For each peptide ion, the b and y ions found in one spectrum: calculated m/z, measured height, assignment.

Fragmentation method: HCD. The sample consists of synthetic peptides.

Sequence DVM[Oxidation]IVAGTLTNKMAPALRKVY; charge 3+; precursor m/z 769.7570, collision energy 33
182.081  5 [y1]
215.103  20 [b2]
281.150  1 [y2]
362.138  100 [b3]
409.245  2 [y3]
423.763  6 [y7^2]
459.282  1 [y8^2]
475.222  26 [b4]
565.346  2 [y4]
574.291  7 [b5]
588.850  2 [y10^2]
645.328  3 [b6]
645.871  3 [y11^2]
678.430  2 [y5]
696.395  6 [y12^2]
749.467  2 [y6]
752.937  5 [y13^2]
803.461  5 [y14^2]
831.972  30 [y15^2]
846.520  43 [y7]
867.490  58 [y16^2]
916.481  2 [b9]
917.024  48 [y17^2]
973.566  22 [y18^2]
1047.084  5 [y19^2]
1048.597  19 [y9]
1176.692  5 [y10]
1290.735  4 [y11]
1391.783  3 [y12]

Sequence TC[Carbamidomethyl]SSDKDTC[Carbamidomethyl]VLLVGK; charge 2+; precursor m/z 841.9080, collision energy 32
147.113  22 [y1]
204.134  100 [y2]
262.086  38 [b2]
303.203  76 [y3]
349.118  8 [b3]
416.287  35 [y4]
528.192  30 [b9^2]
529.371  18 [y5]
551.177  9 [b5]
577.726  42 [b10^2]
628.439  2 [y6]
634.268  29 [b11^2]
679.272  7 [b6]
690.810  4 [b12^2]
711.369  10 [y13^2]
788.470  2 [y7]
791.384  14 [y14^2]
794.299  19 [b7]
889.518  12 [y8]
895.346  3 [b8]
1004.544  15 [y9]
1055.377  22 [b9]
1132.639  10 [y10]
1154.445  44 [b10]
1247.666  6 [y11]
1267.529  39 [b11]
1334.698  12 [y12]
1380.613  21 [b12]
1421.730  14 [y13]
1479.682  9 [b13]

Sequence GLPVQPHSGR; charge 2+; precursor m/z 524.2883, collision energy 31
171.113  5 [b2]
175.119  4 [y1]
232.140  1 [y2]
268.166  6 [b3]
277.146  1 [y5^2]
319.172  3 [y3]
341.175  9 [y6^2]
367.234  2 [b4]
390.709  5 [y7^2]
439.236  100 [y8^2]
456.231  4 [y4]
495.293  2 [b5]
495.778  1 [y9^2]
553.284  95 [y5]
681.343  33 [y6]
780.411  14 [y7]
816.436  1 [b8]
873.458  1 [b9]
877.464  30 [y8]

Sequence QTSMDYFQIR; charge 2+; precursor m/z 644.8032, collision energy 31
175.119  27 [y1]
230.114  17 [b2]
288.203  15 [y2]
317.146  5 [b3]
416.262  25 [y3]
563.330  51 [y4]
726.393  84 [y5]
841.420  100 [y6]
972.461  30 [y7]
1059.493  82 [y8]
1160.541  15 [y9]

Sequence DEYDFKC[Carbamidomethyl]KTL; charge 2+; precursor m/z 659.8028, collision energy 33
132.102  10 [y1]
233.150  30 [y2]
245.077  100 [b2]
325.189  3 [y5^2]
361.245  9 [y3]
398.723  7 [y6^2]
408.140  8 [b3]
456.236  9 [y7^2]
521.275  22 [y4]
523.167  21 [b4]
537.768  22 [y8^2]
594.255  15 [b9^2]
602.289  4 [y9^2]
649.370  24 [y5]
670.235  6 [b5]
796.439  23 [y6]
911.466  31 [y7]
958.361  12 [b7]
1074.529  16 [y8]
1086.456  9 [b8]

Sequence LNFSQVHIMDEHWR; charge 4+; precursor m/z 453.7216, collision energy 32
175.119  33 [y1]
228.134  40 [b2]
249.632  19 [y3^2]
314.154  22 [y4^2]
361.198  58 [y2]
371.667  5 [y5^2]
375.175  6 [y8^3]
408.198  4 [y9^3]
437.187  15 [y6^2]
479.895  9 [y11^3]
493.729  18 [y7^2]
498.257  34 [y3]
528.917  6 [y12^3]
562.259  98 [y8^2]
611.793  31 [y9^2]
627.300  39 [y4]
657.811  3 [b11^2]
675.822  7 [y10^2]
719.338  63 [y11^2]
742.327  42 [y5]
792.872  5 [y12^2]
873.367  100 [y6]
986.451  63 [y7]
1123.510  29 [y8]

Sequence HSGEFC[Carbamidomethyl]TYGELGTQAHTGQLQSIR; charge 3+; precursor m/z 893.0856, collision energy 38
175.119  45 [y1]
225.098  88 [b2]
282.120  6 [b3]
288.203  9 [y2]
375.235  15 [y3]
411.162  23 [b4]
503.294  19 [y4]
520.286  14 [y9^2]
558.231  19 [b5]
616.378  15 [y5]
744.436  8 [y6]
801.458  61 [y7]
819.309  11 [b7]
902.505  100 [y8]
982.372  12 [b8]
1039.564  50 [y9]
1110.601  37 [y10]
1168.436  26 [b10]
1238.660  15 [y11]
1396.729  25 [y13]
1509.813  9 [y14]

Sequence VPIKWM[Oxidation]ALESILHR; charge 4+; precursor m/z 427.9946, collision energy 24
156.593  1 [y2^2]
175.119  6 [y1]
197.128  3 [b2]
213.135  8 [y3^2]
269.677  2 [y4^2]
312.178  24 [y2]
313.193  8 [y5^2]
377.714  4 [y6^2]
425.262  44 [y3]
434.256  3 [y7^2]
467.255  6 [y11^3]
469.775  4 [y8^2]
478.275  1 [b8^2]
504.950  17 [y12^3]
537.301  100 [y13^3]
538.346  7 [y4]
542.797  1 [b9^2]
543.292  4 [y9^2]
586.313  4 [b10^2]
625.378  21 [y5]
636.332  9 [y10^2]
700.379  16 [y11^2]
754.421  22 [y6]
756.921  5 [y12^2]
867.505  3 [y7]
938.542  1 [y8]

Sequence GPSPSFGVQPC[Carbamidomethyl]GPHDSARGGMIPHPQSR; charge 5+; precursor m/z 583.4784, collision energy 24
155.081  13 [b2]
242.114  24 [b3]
244.135  9 [y4^2]
361.191  2 [y6^2]
465.242  4 [y13^3]
487.262  7 [y4]
549.271  55 [y15^3]
573.267  9 [b6]
581.622  6 [y16^3]
600.629  8 [y17^3]
630.288  7 [b7]
653.972  5 [y18^3]
686.323  100 [y19^3]
697.359  5 [y13^2]
729.009  5 [y20^3]
729.357  18 [b8]
781.039  5 [y22^3]
857.415  3 [b9]

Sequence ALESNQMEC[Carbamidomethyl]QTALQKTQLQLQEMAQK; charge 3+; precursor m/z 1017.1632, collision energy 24
147.113  17 [y1]
185.128  48 [b2]
314.171  17 [b3]
346.208  19 [y3]
477.249  13 [y4]
515.246  13 [b5]
643.305  14 [b6]
723.393  40 [y12^2]
734.350  16 [y6]
787.422  14 [y13^2]
843.964  27 [y14^2]
847.434  23 [y7]
903.388  26 [b8]
930.006  20 [y16^2]
975.493  25 [y8]
981.456  24 [b17^2]
1074.051  37 [y18^2]
1088.577  32 [y9]
1138.572  83 [y19^2]
1204.093  100 [y20^2]
1268.122  27 [y21^2]
1317.683  15 [y11]
1325.143  27 [y22^2]
1368.659  43 [y23^2]
1433.181  36 [y24^2]

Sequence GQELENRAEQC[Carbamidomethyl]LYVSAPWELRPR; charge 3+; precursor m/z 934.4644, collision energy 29
175.119  18 [y1]
186.087  12 [b2]
271.182  68 [y4^2]
272.172  14 [y2]
477.269  100 [y7^2]
512.788  9 [y8^2]
541.357  14 [y4]
556.304  14 [y9^2]
658.288  21 [b11^2]
714.830  14 [b12^2]
796.362  15 [b13^2]
827.401  12 [b7]
887.956  9 [y14^2]
898.438  14 [b8]
953.532  58 [y7]
1024.569  9 [y8]
1027.480  13 [b9]
1111.601  26 [y9]
1155.539  14 [b10]
1265.611  16 [b21^2]

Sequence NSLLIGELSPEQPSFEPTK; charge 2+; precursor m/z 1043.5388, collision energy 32
147.113  4 [y1]
202.082  20 [b2]
248.160  3 [y2]
315.166  100 [b3]
345.213  30 [y3]
428.250  54 [b4]
474.256  9 [y4]
541.334  9 [b5]
621.324  4 [y5]
727.398  8 [b7]
933.468  8 [y8]
1159.563  63 [y10]
1246.595  40 [y11]
1359.679  20 [y12]
1488.722  8 [y13]
1545.743  38 [y14]
1658.827  13 [y15]

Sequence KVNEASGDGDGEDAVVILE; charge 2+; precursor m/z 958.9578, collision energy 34
148.060  41 [y1]
228.171  7 [b2]
261.145  100 [y2]
342.214  13 [b3]
471.256  22 [b4]
542.293  36 [b5]
580.247  18 [b12^2]
629.325  19 [b6]
637.760  89 [b13^2]
673.279  65 [b14^2]
722.813  19 [b15^2]
801.374  44 [b8]
858.395  11 [b9]
973.422  42 [b10]
1030.444  20 [b11]
1159.486  11 [b12]
1274.513  19 [b13]
1345.550  57 [b14]
1444.619  23 [b15]